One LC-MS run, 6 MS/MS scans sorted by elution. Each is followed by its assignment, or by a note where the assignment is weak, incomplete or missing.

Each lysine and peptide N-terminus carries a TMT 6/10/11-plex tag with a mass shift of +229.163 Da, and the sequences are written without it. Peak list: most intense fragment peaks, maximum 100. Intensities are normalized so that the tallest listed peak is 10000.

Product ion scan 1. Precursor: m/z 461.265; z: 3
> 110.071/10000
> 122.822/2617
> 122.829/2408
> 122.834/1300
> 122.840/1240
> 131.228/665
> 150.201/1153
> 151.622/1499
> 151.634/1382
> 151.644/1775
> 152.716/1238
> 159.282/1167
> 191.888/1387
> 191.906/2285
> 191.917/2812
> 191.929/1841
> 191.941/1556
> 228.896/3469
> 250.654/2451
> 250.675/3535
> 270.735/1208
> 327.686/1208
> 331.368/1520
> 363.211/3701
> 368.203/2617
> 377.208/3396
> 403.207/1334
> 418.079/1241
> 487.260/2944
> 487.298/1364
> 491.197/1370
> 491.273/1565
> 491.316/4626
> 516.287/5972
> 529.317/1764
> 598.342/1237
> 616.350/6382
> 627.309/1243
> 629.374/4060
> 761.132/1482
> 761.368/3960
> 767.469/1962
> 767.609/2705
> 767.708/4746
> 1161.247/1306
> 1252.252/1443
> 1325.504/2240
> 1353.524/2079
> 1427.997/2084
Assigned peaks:
* 403.207 = y3 +NNR
* 516.287 = y4 +L
* 629.374 = y5 +L
* 529.317 = b3 +EIG
* 616.350 = b4 +S
* 377.208 = b5²⁺ +H
* 598.342 = b4-H2O
* 368.203 = b5-H2O²⁺
* 110.071 = immonium H
Top hit: EIGSHLLNNR - moderate

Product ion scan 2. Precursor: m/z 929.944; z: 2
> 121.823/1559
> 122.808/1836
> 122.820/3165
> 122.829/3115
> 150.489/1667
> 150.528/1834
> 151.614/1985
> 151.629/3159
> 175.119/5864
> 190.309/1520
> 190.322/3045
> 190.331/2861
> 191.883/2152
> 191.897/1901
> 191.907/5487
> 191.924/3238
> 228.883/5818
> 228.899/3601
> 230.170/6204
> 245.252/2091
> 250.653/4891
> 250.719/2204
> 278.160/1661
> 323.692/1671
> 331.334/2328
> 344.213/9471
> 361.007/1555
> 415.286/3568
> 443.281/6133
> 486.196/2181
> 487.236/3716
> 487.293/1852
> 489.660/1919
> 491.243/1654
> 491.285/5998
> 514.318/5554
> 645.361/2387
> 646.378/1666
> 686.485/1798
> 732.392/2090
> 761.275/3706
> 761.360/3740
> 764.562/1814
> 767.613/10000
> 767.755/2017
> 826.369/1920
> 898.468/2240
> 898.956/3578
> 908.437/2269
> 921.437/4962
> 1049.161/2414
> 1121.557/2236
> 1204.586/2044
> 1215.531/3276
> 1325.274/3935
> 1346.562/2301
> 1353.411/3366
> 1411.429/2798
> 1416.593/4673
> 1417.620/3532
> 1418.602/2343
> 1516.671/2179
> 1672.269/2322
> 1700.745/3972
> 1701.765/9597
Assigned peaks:
* 175.119 = y1 +R
* 826.369 = y7
* 344.213 = b1 +N
* 443.281 = b2 +V
* 514.318 = b3 +A
* 645.361 = b4 +M
* 732.392 = b5 +S
* 415.286 = a2
* 921.437 = parent-NH3²⁺
* 230.170 = intact tag
Top hit: NVAMSATESTYGNER - high
Modified residues: only the fixed ones | Elemental formula: C73[13C]4H124N21[15N]O29S | Calculated mass: 1857.8730 Da

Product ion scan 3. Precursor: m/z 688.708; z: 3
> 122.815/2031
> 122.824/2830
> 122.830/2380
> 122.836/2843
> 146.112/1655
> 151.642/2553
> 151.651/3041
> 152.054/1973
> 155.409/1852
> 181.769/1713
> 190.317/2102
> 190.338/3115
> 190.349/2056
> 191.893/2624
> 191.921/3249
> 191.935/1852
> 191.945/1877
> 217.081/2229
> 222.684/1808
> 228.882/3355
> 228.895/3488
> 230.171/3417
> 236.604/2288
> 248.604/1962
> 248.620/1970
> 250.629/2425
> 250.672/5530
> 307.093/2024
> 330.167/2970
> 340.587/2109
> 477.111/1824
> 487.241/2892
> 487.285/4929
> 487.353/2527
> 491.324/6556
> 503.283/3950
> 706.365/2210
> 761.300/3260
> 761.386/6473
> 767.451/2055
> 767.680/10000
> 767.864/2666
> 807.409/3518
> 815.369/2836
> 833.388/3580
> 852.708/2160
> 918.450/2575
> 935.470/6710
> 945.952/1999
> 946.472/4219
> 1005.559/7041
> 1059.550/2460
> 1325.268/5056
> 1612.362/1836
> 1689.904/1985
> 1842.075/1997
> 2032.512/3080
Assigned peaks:
* 1005.559 = y10
* 503.283 = y10²⁺
* 833.388 = b6
* 946.472 = b7 +I
* 1059.550 = b8 +I
* 815.369 = b6-H2O
* 230.171 = intact tag
Top hit: QDADSSIIPLAHAVNAGR - low

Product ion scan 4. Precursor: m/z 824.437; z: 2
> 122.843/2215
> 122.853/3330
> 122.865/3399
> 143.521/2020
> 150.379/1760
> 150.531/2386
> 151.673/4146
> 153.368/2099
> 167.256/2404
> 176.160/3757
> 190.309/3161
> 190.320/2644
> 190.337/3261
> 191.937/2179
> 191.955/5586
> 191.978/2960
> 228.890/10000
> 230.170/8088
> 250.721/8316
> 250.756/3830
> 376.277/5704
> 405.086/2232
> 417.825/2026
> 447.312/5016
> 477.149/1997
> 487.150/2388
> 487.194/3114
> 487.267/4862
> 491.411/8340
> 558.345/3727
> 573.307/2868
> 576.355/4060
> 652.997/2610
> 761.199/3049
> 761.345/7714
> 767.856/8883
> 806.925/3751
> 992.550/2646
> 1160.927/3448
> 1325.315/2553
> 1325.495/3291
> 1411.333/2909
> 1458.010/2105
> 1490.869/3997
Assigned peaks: no assignments
Top hit: unassigned

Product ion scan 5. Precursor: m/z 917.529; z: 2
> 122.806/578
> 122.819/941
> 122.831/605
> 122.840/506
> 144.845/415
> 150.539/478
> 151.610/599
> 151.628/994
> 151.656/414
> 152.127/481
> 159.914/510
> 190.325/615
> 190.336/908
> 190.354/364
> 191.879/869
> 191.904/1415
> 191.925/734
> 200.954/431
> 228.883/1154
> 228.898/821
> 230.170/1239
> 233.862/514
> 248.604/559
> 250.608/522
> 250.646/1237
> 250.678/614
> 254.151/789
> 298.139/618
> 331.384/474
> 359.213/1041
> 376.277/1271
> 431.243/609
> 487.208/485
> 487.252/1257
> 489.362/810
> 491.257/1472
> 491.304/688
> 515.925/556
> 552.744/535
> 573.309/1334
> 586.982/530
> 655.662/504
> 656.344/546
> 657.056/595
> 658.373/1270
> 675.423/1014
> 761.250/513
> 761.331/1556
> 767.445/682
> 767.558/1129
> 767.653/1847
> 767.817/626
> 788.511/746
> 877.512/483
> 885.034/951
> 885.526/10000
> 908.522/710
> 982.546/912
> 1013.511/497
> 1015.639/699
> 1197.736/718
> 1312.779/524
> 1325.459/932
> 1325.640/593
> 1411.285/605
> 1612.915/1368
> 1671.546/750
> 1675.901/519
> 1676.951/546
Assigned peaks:
* 376.277 = y1 +K
* 489.362 = y2 +L
* 675.423 = y4 +GE
* 788.511 = y5 +I
* 1015.639 = y7 +LN
* 359.213 = b1 +E
* 573.309 = b3 +VD
* 885.526 = y6-NH3
* 1312.779 = y10-CH4SO
* 656.344 = b4-CH4SO
* 982.546 = b7-CH4SO
* 908.522 = parent-H2O²⁺
* 230.170 = intact tag
Top hit: EVDM[+15.9949]VLNIGELK - moderate

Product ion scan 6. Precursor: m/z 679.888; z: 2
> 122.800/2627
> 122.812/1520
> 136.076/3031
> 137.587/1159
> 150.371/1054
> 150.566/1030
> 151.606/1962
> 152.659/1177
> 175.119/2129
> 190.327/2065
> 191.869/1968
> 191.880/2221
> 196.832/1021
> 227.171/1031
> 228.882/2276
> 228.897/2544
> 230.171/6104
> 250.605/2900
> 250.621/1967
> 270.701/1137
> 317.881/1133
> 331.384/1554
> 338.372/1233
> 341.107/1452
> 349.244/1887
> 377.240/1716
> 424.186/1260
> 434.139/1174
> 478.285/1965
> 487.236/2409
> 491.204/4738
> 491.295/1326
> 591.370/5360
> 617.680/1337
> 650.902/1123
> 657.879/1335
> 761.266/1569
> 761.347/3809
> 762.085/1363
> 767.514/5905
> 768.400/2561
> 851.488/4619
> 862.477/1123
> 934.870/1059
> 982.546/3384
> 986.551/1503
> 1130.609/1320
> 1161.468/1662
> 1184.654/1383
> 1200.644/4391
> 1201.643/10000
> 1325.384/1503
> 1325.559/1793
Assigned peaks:
* 175.119 = y1 +R
* 768.400 = y6
* 982.546 = y8 +TL
* 377.240 = b1 +F
* 478.285 = b2 +T
* 591.370 = b3 +L
* 851.488 = b5 +PY
* 1184.654 = b8 +YLG
* 349.244 = a1
* 424.186 = internal PYY
* 136.076 = immonium Y
* 230.171 = intact tag
Top hit: FTLPYYLGR - low

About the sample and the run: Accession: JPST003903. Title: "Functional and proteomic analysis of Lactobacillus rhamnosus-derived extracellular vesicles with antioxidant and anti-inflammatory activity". Taxonomy: Lacticaseibacillus rhamnosus. Vesicles lysed in 8 M urea, reduced with DTT, alkylated with iodoacetamide, trypsin digested, C18 desalted, TMT 6-plex labelled and pooled; nano-LC on PepMap C18 50 cm, 180 min gradient, Orbitrap Exploris 480. Experimental condition: strain: BS-Pro-8 (KCTC 15876BP); material: bacterial vesicles (extracellular vesicles and cell-derived vesicles, pooled); method: TMT 6-plex, nano-LC C18, Orbitrap Exploris 480; tmt channels: extracellular vesicles and cell-derived vesicles. The protein sample was treated with trypsin for digestion. Frag. method: HCD.